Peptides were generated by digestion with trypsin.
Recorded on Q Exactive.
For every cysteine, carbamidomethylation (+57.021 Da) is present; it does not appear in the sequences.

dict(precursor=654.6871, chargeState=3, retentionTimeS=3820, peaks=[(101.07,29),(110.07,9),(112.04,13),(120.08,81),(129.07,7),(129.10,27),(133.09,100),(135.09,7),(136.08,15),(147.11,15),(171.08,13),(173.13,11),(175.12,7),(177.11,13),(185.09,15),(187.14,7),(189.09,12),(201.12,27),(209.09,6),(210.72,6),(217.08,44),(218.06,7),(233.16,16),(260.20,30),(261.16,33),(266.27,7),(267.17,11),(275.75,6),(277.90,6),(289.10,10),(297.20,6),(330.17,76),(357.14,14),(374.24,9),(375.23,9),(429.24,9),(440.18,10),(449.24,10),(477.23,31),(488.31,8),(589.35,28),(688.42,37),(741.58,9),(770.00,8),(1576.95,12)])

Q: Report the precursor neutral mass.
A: The value is 1961.039 Da, the product of (m/z − 1.00728) and 3.

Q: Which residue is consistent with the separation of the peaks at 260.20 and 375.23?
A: Between the peaks lies a gap of 115.03, matching aspartate (D), for which the residue mass is 115.03.

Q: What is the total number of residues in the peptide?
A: A total of 18 residues.

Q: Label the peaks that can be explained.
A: imm Q at 101.07; imm F at 120.08; y1-H2O at 129.10; y1 at 147.11; int TV-CO at 173.13; int PS at 185.09; a2 at 189.09; int TV at 201.12; b2 at 217.08; int IF-CO at 233.16; y2 at 260.20; int IF at 261.16; b3 at 330.17; int PSGD at 357.14; int IFI at 374.24; y3 at 375.23; int VTLD at 429.24; a4 at 449.24; b4 at 477.23; y4 at 488.31; y5 at 589.35; y6 at 688.42

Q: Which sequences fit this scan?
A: TDIFIQPSGDTVVTLDIK (0.99)